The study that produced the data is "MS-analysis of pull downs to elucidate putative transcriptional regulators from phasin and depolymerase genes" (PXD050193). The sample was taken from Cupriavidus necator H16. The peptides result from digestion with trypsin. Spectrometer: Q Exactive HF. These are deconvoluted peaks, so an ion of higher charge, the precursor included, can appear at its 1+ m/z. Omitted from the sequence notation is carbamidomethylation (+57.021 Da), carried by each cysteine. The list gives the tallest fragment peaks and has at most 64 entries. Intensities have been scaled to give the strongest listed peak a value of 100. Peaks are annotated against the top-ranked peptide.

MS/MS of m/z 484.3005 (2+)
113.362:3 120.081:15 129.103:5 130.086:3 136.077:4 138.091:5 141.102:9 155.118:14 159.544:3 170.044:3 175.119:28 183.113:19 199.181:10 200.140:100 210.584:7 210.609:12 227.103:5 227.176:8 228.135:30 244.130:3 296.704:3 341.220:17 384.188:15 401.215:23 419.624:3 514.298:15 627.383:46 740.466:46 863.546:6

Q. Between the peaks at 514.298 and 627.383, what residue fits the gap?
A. Spacing 113.085 -> leucine or isoleucine (L/I), residue mass 113.084.

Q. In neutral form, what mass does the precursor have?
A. A neutral mass of 966.586 Da follows from (m/z − 1.00728) × 2.

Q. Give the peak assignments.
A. y1 (175.119), y3 (401.215), y4 (514.298), y5 (627.383), y6 (740.466), b2 (228.135), b3 (341.220), y3-NH3 (384.188), a2 (200.140), int. LL-CO (199.181), int. PE (227.103), int. LL (227.176)

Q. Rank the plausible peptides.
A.
1. NLLLIPER (99%)

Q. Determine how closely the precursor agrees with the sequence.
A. Expected m/z 484.3004; deviation +0.2 ppm.

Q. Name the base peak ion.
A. Assignment for m/z 200.140: a2, i.e. the first 2 residues (NL), charge 1+, minus CO.

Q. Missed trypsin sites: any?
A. The peptide contains none.